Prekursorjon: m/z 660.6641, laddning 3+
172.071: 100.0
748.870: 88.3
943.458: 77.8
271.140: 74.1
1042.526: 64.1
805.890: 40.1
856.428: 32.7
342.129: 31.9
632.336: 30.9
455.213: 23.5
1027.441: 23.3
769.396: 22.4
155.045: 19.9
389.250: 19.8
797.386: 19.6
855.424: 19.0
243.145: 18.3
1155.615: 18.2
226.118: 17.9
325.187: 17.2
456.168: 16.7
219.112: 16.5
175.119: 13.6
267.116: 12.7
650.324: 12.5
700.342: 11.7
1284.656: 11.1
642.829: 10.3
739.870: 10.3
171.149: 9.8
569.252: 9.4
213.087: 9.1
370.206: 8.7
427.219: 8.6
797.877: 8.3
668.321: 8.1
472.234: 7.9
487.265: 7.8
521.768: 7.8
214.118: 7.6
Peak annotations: 155.045 b2-NH3, 172.071 b2, 175.119 y1, 213.087 int. PD, 214.118 int. NV, 243.145 a3, 271.140 b3, 342.129 int. PDE, 370.206 b4, 389.250 y3, 455.213 int. PDEI, 472.234 y9++, 521.768 y10++, 632.336 y6, 642.829 y12++, 700.342 y13++, 739.870 y14-H2O++, 748.870 y14++, 769.396 y7, 805.890 y15++, 855.424 y16++, 856.428 y8, 943.458 y9, 1042.526 y10, 1155.615 y11, 1284.656 y12
Matches: {"GNVVNPDEIVSSHGADTLR": 0.99}
Mods: none
Chemical formula: C82H134N26O31
Intensity explained: 81%
Bond coverage: 14 of 18
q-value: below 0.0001
Taxon: Bacillus atrophaeus
Order taken from the database: G1-N2, G14-D16, T17-L18

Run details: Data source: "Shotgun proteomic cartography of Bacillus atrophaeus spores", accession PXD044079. The material is from Bacillus atrophaeus ATCC 9372. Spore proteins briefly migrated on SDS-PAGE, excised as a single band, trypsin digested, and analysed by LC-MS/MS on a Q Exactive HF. The sample: strain: ATCC 9372; material: spores; extract: SDS-PAGE single band, trypsin digest. Enzymatic digestion was performed using trypsin. Analysis was carried out on Q Exactive HF.